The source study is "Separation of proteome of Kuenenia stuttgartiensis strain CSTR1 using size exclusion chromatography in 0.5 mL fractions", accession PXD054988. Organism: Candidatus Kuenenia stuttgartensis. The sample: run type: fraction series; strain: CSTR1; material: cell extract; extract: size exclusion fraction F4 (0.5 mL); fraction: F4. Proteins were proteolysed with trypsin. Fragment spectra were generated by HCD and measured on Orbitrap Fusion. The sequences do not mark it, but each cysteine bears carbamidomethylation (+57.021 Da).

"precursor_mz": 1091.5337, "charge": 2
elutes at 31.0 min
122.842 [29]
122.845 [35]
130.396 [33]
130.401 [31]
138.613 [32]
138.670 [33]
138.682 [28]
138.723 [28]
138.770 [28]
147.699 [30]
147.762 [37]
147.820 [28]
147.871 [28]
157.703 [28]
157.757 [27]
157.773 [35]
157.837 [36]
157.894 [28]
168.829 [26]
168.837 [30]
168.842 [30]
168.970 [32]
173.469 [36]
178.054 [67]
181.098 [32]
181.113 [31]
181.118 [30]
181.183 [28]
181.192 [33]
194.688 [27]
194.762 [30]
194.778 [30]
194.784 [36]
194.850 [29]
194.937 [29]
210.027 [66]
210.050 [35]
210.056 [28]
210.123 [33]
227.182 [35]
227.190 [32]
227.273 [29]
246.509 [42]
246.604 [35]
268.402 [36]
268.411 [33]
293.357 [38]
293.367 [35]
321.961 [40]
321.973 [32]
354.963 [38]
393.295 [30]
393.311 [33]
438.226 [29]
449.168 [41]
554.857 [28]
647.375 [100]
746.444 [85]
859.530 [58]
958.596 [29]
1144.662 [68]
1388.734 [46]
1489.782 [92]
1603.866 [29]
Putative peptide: FDGEMLTDEGEVIVGSTGVVK
Chance of being right: 90%
Alternatives: none
Elemental formula: C94H152N22O35S
Calculated monoisotopic mass: 2181.0511 Da
Explained intensity: 22%
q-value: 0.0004
Residues the ladder does not order: F1-E4, M5-L6, D8-E9, G10-E11, G15-K21
Labelled peaks:
122.842 [29] <?>
122.845 [35] <?>
130.396 [33] <?>
130.401 [31] <?>
138.613 [32] <?>
138.670 [33] <?>
138.682 [28] <?>
138.723 [28] <?>
138.770 [28] <?>
147.699 [30] <?>
147.762 [37] <?>
147.820 [28] <?>
147.871 [28] <?>
157.703 [28] <?>
157.757 [27] <?>
157.773 [35] <?>
157.837 [36] <?>
157.894 [28] <?>
168.829 [26] <?>
168.837 [30] <?>
168.842 [30] <?>
168.970 [32] <?>
173.469 [36] <?>
178.054 [67] <?>
181.098 [32] <?>
181.113 [31] <?>
181.118 [30] <?>
181.183 [28] <?>
181.192 [33] <?>
194.688 [27] <?>
194.762 [30] <?>
194.778 [30] <?>
194.784 [36] <?>
194.850 [29] <?>
194.937 [29] <?>
210.027 [66] <?>
210.050 [35] <?>
210.056 [28] <?>
210.123 [33] <?>
227.182 [35] <?>
227.190 [32] <?>
227.273 [29] <?>
246.509 [42] <?>
246.604 [35] <?>
268.402 [36] <?>
268.411 [33] <?>
293.357 [38] <?>
293.367 [35] <?>
321.961 [40] <?>
321.973 [32] <?>
354.963 [38] <?>
393.295 [30] <?>
393.311 [33] <?>
438.226 [29] <?>
449.168 [41] <b4>
554.857 [28] <?>
647.375 [100] <y7>
746.444 [85] <y8>
859.530 [58] <y9>
958.596 [29] <y10>
1144.662 [68] <y12>
1388.734 [46] <y14>
1489.782 [92] <y15>
1603.866 [29] <?>